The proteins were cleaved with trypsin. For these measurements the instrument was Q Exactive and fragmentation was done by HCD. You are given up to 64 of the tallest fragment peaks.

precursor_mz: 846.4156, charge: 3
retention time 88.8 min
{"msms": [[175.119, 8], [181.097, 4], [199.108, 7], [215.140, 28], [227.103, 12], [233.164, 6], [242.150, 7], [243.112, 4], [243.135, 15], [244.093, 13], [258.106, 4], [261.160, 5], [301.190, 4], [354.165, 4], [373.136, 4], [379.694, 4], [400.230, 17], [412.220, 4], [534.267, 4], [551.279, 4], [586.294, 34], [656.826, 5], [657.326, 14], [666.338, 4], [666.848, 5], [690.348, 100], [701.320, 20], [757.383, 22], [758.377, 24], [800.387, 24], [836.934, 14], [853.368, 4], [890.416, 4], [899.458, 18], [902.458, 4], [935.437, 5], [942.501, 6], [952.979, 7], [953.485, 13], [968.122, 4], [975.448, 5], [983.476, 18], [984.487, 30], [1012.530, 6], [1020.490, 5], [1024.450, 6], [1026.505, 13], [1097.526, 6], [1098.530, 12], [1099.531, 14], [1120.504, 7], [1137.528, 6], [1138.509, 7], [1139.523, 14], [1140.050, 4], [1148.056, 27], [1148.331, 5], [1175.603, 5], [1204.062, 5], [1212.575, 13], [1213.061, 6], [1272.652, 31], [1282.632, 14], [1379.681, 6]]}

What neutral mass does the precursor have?
Result 2536.225 Da; calc: (m/z − 1.00728) × 3.

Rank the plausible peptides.
IEGGEFTMGTNKPYIVVDGEGPAR - 99%

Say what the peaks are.
y(6) 586.294
y(12) 1272.652
a(2) 215.140
y(22)²⁺ 1148.056
y(8) 800.387
y(7) 701.320
y(9) 899.458
y(4) 400.230
b(2) 243.135
y(16)²⁺ 836.934
int EGG 244.093
y(19)²⁺ 1026.505
y(23)²⁺ 1212.575
y(18)²⁺ isotope 953.485
y(1) 175.119
y(18)²⁺ 952.979
y(10) 1012.530
b(22)-H2O²⁺ 1137.528
y(23)-NH3²⁺ 1204.062
y(11) 1175.603
int EGGE 373.136
y(17)²⁺ 902.458

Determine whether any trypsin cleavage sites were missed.
No, none.